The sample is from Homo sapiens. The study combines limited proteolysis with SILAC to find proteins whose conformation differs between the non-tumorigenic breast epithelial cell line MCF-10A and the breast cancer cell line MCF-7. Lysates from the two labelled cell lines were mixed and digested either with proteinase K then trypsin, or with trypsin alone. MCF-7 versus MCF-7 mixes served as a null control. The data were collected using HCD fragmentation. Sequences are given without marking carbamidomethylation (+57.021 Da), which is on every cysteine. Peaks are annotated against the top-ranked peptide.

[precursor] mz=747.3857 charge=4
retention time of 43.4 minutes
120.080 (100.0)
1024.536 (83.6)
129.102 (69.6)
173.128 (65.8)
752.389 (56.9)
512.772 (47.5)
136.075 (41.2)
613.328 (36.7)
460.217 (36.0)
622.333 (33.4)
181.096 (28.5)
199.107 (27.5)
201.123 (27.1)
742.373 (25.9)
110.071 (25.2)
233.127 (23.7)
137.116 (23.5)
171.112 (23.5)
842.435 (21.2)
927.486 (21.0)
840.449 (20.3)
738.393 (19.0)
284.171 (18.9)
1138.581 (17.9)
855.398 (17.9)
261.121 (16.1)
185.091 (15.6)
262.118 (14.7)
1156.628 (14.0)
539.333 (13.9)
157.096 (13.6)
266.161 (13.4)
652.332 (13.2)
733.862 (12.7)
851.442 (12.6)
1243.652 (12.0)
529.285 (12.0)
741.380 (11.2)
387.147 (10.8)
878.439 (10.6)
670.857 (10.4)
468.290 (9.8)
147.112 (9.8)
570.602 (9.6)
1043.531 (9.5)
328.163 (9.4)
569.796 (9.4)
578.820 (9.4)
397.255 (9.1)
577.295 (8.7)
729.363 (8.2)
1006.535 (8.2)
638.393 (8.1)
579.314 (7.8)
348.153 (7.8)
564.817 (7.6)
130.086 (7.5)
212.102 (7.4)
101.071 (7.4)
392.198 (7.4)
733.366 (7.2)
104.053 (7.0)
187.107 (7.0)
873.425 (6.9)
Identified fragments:
147.112: y1 +K
284.171: y2 +H
397.255: y3 +L
468.290: y4 +A
539.333: y5 +A
638.393: y6 +V
840.449: y8 +SD
927.486: y9 +S
1024.536: y10 +P
512.772: y10^2
1138.581: y11 +N
569.796: y11^2
742.373: y14^2 +PTF
201.123: b2 +TV
529.285: b12^2
1156.628: b13 +V
578.820: b13^2
1243.652: b14 +S
622.333: b14^2
670.857: b15^2 +P
752.389: b16^2 +Y
851.442: b18^2 +PT
129.102: y1-H2O
130.086: y1-NH3
266.161: y2-H2O
1006.535: y10-H2O
733.366: y14-H2O^2
733.862: y14-NH3^2
613.328: b14-H2O^2
842.435: b18-H2O^2
173.128: a2
157.096: internal SP-CO
171.112: internal AV
181.096: internal PT-H2O
185.091: internal SP
187.107: internal VS
199.107: internal PT
212.102: internal NP
233.127: internal PY-CO
261.121: internal PY
262.118: internal FN
348.153: internal SPY
387.147: internal PSSD
460.217: internal PTFN
110.071: immonium H
120.080: immonium F
136.075: immonium Y
Top candidate: TVKSSKGGPGSAVSPYPTFNPSSDVAALHK (confidence 0.99)
Modifications: none; Molecular formula: C132H208N36O43; Calculated monoisotopic mass: 2985.5196 Da; Matched intensity: 86%; Cleavages seen: 17 of 29; From protein: Annexin A1 (ANXA1, P04083); Position in protein: 24-53; Species: Homo sapiens